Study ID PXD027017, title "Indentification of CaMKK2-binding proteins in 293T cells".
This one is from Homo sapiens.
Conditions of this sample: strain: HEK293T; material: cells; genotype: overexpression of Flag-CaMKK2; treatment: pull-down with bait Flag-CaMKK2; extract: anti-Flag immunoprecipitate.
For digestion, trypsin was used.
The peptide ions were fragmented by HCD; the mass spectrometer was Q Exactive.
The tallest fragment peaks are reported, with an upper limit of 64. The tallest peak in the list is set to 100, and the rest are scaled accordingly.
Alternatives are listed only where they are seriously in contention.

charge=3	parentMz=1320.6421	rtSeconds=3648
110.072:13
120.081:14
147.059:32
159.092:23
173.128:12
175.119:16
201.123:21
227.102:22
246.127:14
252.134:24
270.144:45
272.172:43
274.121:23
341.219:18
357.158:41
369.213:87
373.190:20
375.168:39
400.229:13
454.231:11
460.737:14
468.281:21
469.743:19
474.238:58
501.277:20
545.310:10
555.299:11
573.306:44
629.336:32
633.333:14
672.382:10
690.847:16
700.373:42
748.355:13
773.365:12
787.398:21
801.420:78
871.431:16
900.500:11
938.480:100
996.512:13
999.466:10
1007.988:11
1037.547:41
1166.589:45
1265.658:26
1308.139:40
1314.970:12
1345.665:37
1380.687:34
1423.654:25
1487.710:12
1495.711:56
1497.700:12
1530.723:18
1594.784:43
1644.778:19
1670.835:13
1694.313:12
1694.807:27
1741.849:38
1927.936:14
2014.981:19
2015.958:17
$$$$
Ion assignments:
mz,ion
175.12,y1 +R
272.17,y2 +P
400.23,y3 +Q
501.28,y4 +T
629.34,y5 +Q
700.37,y6 +A
801.42,y7 +T
938.48,y8 +H
469.74,y8++
1037.55,y9 +V
1166.59,y10 +E
1265.66,y11 +V
633.33,y11++
1380.69,y12 +D
690.85,y12++
1495.71,y13 +D
748.36,y13++
1594.78,y14 +V
1741.85,y15 +F
871.43,y15++
1927.94,y16 +W
1007.99,y17++ +S
1308.14,y22++
1530.72,y26++
1644.78,y28++ +DI
1694.31,y29++ +V
201.12,b2 +VT
375.17,b3 +C[Propionamide]
474.24,b4 +V
573.31,b5 +V
787.40,b7 +VD
1345.67,b12
1670.84,b15 +PEV
460.74,y8-H2O++
999.47,y17-NH3++
357.16,b3-H2O
555.30,b5-H2O
2015.96,b18-NH3
173.13,a2
545.31,a5
1314.97,prec-NH3+++
227.10,internal PE
246.13,internal C[Propionamide]V-CO
274.12,internal C[Propionamide]V
373.19,internal C[Propionamide]VV
454.23,internal PEVQ
110.07,imm. H
120.08,imm. F
159.09,imm. W
1694.81,y29++ isotope
Call: VTC[Propionamide]VVVDISKDDPEVQFSWFVDDVEVHTAQTQPR
Confidence: 0.90
Chemical formula: C175H267N45O58S
Intensity explained: 80%
Backbone bonds with an ion: 26 of 33
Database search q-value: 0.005
Observed mass: 3958.904 Da